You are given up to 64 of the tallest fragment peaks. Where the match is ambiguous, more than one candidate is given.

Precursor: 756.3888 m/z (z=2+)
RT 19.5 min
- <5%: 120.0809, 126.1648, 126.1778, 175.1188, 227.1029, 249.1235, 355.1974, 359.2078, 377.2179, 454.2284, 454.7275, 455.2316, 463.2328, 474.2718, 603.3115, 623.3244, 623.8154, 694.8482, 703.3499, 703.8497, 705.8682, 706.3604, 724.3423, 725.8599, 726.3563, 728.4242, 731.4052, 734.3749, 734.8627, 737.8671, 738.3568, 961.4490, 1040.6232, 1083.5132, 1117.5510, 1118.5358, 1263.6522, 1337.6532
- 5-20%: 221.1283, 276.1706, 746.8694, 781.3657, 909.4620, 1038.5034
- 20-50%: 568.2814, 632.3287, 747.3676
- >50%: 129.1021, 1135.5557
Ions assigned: y10 = 1135.5557, y11++ = 632.3287, y10++ = 568.2814, y7 = 781.3657, a2 = 221.1283, y8 = 909.4620, internal FK = 276.1706, y9 = 1038.5034, b2 = 249.1235, internal KPE = 355.1974, y1 = 175.1188, y11 = 1263.6522, y8++ = 455.2316, y10-NH3 = 1118.5358, y12++ = 705.8682, y11-NH3++ = 623.8154, b3 = 377.2179, y11-H2O++ = 623.3244, y6 = 724.3423, internal PE = 227.1029, b6 = 731.4052, b5 = 603.3115, b3-H2O = 359.2078, b12 = 1337.6532, b4 = 474.2718, F immonium = 120.0809, y10-H2O = 1117.5510
Ranked matches:
1. TFKPEKGGLFCER - 0.99
Modified residues: none
Formula: C68H106N18O19S
Calculated monoisotopic mass: 1510.7602 Da
Precursor mass error: +1.9 ppm
Intensity explained: 62%
Protein match: DNA-directed RNA polymerase subunit beta' (rpoC, B2UQY1)
Location: 51-63
Observed mass: 1510.763 Da
Residues whose order the peaks leave open: G8-E12

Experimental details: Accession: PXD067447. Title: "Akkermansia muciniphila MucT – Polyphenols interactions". Taxon: Akkermansia muciniphila ATCC BAA-835. Recorded for this sample: strain: MucT (ATCC BAA-835); material: cells; medium: basal medium; treatment: vehicle control; time: 21 h. Proteins were subjected to digestion with trypsin. Fragmentation: HCD; instrument: Orbitrap Exploris 480.